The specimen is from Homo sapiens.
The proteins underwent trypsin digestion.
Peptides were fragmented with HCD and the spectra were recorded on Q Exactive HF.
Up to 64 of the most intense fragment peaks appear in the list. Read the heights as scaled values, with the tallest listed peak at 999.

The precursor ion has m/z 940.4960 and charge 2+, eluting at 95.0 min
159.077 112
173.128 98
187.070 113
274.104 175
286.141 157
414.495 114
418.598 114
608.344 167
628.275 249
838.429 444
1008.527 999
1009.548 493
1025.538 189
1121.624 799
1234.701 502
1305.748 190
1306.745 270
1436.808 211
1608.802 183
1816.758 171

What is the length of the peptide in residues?
Residue count: 18.

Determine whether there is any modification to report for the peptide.
None to report.

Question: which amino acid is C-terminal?
Lysine, K.

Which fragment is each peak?
159.077 b2 | 286.141 internal IGD | 608.344 y5 | 628.275 b7-H2O | 838.429 y7 | 1008.527 y9 | 1121.624 y10 | 1234.701 y11 | 1305.748 y12 | 1306.745 y12 iso1 | 1436.808 y13 | 1608.802 y15

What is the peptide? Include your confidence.
GTIGDMAILGITESFQVK
Confidence: secure
Lower-ranked matches: none

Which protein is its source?
T-complex protein 1 subunit beta (CCT2, P78371), residues 483 to 500.